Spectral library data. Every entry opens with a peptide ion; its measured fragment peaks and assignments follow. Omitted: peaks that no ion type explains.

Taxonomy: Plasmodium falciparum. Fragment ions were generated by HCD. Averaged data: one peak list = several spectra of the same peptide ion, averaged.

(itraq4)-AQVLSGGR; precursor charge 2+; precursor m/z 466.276
<pre>
145.107, int 176 (cleaved tag)
158.092, int 224 (y1-NH3)
175.119, int 119 (y1)
216.144, int 67 (b1)
232.140, int 45 (y2)
289.162, int 67 (y3)
344.206, int 280 (b2)
359.167, int 123 (y4-NH3)
376.194, int 471 (y4)
415.279, int 229 (a3)
443.274, int 400 (b3)
457.269, int 88 (p-H2O++)
457.763, int 279 (p-NH3++)
471.268, int 60 (y5-H2O)
472.251, int 133 (y5-NH3)
489.278, int 999 (y5)
556.358, int 180 (b4)
571.318, int 46 (y6-NH3)
588.347, int 924 (y6)
625.380, int 79 (b5-H2O)
698.394, int 168 (y7-H2O)
699.379, int 299 (y7-NH3)
716.405, int 987 (y7)
757.434, int 61 (b7)
</pre>
Confidence: high

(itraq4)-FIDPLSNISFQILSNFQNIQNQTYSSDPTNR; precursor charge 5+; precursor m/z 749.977
<pre>
136.076, int 200 (imm(Y))
175.119, int 77 (y1)
184.073, int 158 (int(SN-H2O))
200.139, int 73 (int(NI-CO))
202.083, int 103 (int(SN))
207.113, int 87 (int(SF-CO))
228.134, int 53 (int(NI))
235.108, int 59 (int(SF))
242.150, int 64 (int(QI))
243.109, int 108 (int(QN))
244.135, int 48 (y4++)
276.135, int 157 (int(FQ))
292.178, int 60 (b1)
297.156, int 44 (int(LSN-H2O))
315.166, int 51 (int(LSN))
349.152, int 40 (int(SNF))
356.194, int 48 (int(QNI))
363.167, int 124 (int(SFQ))
390.177, int 40 (int(NFQ))
390.210, int 38 (y3)
405.262, int 65 (b2)
470.237, int 70 (y4-NH3)
476.250, int 68 (int(ISFQ))
487.263, int 999 (y4)
520.290, int 580 (b3)
602.290, int 64 (y5)
617.344, int 211 (b4)
689.322, int 130 (y6)
730.426, int 179 (b5)
776.354, int 280 (y7)
799.449, int 94 (b6-H2O)
913.491, int 80 (b7-H2O)
931.503, int 200 (b7)
939.418, int 209 (y8)
1040.464, int 136 (y9)
1044.585, int 70 (b8)
1113.606, int 49 (b9-H2O)
1282.568, int 43 (y11)
</pre>
Confidence: high

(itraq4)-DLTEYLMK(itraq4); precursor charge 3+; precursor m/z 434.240
<pre>
102.055, int 79 (imm(E))
104.053, int 61 (imm(M))
136.076, int 999 (imm(Y))
145.109, int 85 (cleaved tag)
215.140, int 12 (int(LT))
232.143, int 49 (a1)
260.138, int 320 (b1)
291.216, int 730 (y1)
345.227, int 79 (a2)
373.222, int 160 (b2)
422.258, int 787 (y2)
446.276, int 25 (a3)
456.260, int 287 (b3-H2O)
474.271, int 112 (b3)
535.343, int 137 (y3)
575.319, int 57 (a4)
585.304, int 114 (b4-H2O)
603.314, int 404 (b4)
698.407, int 17 (y4)
738.383, int 35 (a5)
766.378, int 89 (b5)
</pre>
Confidence: high

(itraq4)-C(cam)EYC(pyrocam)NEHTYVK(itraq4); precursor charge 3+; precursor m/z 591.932
<pre>
110.071, int 144 (imm(H))
136.076, int 498 (imm(Y))
145.109, int 239 (cleaved tag)
291.215, int 999 (y1)
387.225, int 115 (y5-H2O++)
390.283, int 947 (y2)
501.246, int 81 (int(HTYV))
553.346, int 434 (y3)
560.703, int 100 (b7++)
585.928, int 829 (p-H2O+++)
602.220, int 85 (b8-H2O++)
654.395, int 545 (y4)
740.249, int 83 (b4)
773.442, int 129 (y5-H2O)
791.455, int 177 (y5)
854.292, int 124 (b5)
983.336, int 148 (b6)
</pre>
Confidence: high